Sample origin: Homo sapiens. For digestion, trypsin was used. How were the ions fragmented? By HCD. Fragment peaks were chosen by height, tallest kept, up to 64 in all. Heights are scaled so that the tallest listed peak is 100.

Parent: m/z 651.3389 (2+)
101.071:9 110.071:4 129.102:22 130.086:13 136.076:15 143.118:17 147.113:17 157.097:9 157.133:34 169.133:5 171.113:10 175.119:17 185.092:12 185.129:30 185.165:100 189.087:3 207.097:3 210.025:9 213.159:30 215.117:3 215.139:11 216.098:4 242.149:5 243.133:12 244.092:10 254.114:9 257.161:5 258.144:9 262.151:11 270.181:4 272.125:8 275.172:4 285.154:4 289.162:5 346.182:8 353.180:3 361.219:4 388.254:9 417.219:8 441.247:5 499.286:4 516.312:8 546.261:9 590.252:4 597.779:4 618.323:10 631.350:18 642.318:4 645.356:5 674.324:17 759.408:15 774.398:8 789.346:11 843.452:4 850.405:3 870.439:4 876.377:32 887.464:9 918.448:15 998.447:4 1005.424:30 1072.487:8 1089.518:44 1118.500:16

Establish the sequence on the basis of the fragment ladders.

The precursor at m/z 651.3389 with charge 2+ has a neutral mass of 1300.663 Da.

y series, C-terminal residue first, counted from water plus a proton (19.018):
y1 147.113: +128.095 = K
y2 275.172: +128.059 = Q
y3 388.254: +113.082 = L/I
y4 516.312: +128.058 = Q
y5 645.356: +129.044 = perhaps E
y6 774.398: +129.042 = E
y8 918.448: +144.050 = tentatively G + S, order unknown
y10 1089.518: +171.070 = tentatively G + N, order unknown
Interval from the last y ion to the full peptide (MH+): 212.15 = tentatively L/I + V, order unknown

The b series goes from the N-terminus, and its starting value is a proton (1.007):
b2 213.159: +212.152 = tentatively L/I + V, order unknown
b3 270.181: +57.022 = G
b5 441.247: +171.066 = tentatively G + N, order unknown

From b 270.181, y 918.448 and the neutral mass: 114.05 = N
From b 441.247, y 918.448 and the neutral mass: 57.02 = G
From b 441.247, y 774.398 and the neutral mass: 87.03 = S

Combined: [212.152 Da]GNGSE[129.044 Da]QLQK. These steps give only the mass of each gap. L is written for L/I.

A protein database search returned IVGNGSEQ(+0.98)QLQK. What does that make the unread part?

212.152 Da is IV, whose residues add up to 212.152.
129.044 Da is Q(+0.98), whose residues add up to 129.043.
Whole peptide: calculated 1300.662 Da, measured 1300.663.

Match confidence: 0.95
Peak annotations: imm Q (101.071) | y1-H2O+ (129.102) | y1-NH3+ (130.086) | y1+ (147.113) | a2+ (185.165) | b2+ (213.159) | y2-H2O+ (257.161) | y2-NH3+ (258.144) | b3+ (270.181) | y2+ (275.172) | y3+ (388.254) | b5+ (441.247) | y4-NH3+ (499.286) | y4+ (516.312) | y5+ (645.356) | y6+ (774.398) | y8+ (918.448) | y10-NH3+ (1072.487) | y10+ (1089.518)